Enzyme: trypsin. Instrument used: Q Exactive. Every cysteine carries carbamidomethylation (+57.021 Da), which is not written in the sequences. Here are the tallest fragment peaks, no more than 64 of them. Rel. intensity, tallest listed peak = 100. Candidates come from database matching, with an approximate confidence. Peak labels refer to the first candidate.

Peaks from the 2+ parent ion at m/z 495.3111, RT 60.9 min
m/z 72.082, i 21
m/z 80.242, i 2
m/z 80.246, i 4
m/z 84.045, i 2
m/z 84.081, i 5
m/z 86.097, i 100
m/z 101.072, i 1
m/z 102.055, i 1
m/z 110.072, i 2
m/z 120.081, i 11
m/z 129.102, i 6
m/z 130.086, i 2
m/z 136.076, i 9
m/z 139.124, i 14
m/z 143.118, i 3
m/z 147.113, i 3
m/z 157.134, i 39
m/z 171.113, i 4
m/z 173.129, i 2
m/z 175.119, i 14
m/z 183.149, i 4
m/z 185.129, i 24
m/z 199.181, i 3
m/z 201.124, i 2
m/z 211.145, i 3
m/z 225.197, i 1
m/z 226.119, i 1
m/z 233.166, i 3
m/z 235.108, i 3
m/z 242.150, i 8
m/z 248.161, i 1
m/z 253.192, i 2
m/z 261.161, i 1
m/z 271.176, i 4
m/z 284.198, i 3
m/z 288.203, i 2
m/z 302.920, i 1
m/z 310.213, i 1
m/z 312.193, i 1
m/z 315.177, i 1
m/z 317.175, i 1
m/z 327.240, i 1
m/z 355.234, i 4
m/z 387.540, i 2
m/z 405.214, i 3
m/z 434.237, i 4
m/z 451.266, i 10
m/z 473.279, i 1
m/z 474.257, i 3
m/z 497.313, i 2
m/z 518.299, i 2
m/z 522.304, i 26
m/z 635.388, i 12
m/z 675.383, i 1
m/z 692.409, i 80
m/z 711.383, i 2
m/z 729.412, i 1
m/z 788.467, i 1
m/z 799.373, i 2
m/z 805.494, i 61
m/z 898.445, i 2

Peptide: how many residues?
Its length is 9 residues.

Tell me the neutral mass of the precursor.
First m/z − 1.00728, then × 2: 988.608 Da.

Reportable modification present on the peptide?
None.

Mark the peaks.
86.097 L/I immonium, 136.076 Y immonium, 143.118 int. LG-CO, 157.134 a2+, 171.113 int. LG, 175.119 y1+, 185.129 b2+, 235.108 int. AY, 242.150 int. GLA, 271.176 y2-NH3+, 284.198 int. LLG, 288.203 y2+, 327.240 a4+, 355.234 b4+, 405.214 int. GLAY, 434.237 y3-NH3+, 451.266 y3+, 522.304 y4+, 635.388 y5+, 675.383 y6-NH3+, 692.409 y6+, 788.467 y7-NH3+, 805.494 y7+

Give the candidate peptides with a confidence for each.
ALLGLAYLR
P(correct): 0.99

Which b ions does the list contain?
b2 and b4.

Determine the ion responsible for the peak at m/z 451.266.
The peak at m/z 451.266 is the ion y3+, which here means the last 3 residues (YLR), charge 1+.

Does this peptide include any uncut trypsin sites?
No site was missed.